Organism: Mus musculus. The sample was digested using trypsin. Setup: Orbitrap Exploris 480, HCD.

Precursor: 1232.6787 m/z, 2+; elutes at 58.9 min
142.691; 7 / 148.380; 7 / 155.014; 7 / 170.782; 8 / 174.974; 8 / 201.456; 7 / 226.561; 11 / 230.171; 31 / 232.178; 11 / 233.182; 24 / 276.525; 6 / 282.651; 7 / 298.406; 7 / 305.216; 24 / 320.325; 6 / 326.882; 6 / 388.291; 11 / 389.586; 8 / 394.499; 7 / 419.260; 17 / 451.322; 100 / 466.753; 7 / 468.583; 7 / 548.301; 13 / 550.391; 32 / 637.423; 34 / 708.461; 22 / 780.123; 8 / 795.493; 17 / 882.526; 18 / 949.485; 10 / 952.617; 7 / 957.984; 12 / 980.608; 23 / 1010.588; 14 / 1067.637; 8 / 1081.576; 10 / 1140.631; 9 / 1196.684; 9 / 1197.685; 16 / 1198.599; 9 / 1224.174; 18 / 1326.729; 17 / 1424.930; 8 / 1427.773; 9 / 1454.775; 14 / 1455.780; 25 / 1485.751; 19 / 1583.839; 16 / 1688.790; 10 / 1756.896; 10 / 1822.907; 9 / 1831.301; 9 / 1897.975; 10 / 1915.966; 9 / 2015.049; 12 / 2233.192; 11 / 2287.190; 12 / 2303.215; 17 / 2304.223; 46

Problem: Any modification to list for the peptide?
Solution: Yes, this peptide carries a TMTpro tag on the N-terminus, a TMTpro tag on K3 and a TMTpro tag on K14.

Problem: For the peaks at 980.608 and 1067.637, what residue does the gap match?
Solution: Difference 87.029, in line with serine (S) (residue mass 87.032).

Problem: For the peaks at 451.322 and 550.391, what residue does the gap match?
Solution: The gap equals 99.069 and corresponds to valine (V), which has a residue mass of 99.068.

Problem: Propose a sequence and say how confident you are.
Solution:
* (tmtpro)-NEK(tmtpro)SEEEQSSASVK(tmtpro) | 99%

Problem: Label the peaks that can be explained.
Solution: intact tag 305.216, b1 419.260, y1 451.322, b2 548.301, y2 550.391, y3 637.423, y4 708.461, y5 795.493, y6 882.526, a3 952.617, b12++ 957.984, b3 980.608, y7 1010.588, b4 1067.637, b5 1196.684, precursor-NH3++ 1224.174, b7 1454.775, b7 13C 1455.780, b10 1756.896

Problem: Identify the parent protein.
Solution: Heterogeneous nuclear ribonucleoproteins C1/C2 (Hnrnpc, Q9Z204), residues 238 to 251.

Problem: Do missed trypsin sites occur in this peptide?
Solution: Number missed: 1, directly after K3.

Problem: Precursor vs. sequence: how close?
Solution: A theoretical m/z of 1232.6710 puts the error at +6.2 ppm.

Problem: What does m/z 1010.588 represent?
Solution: m/z 1010.588: y7, the last 7 residues (QSSASVK), charge 1+.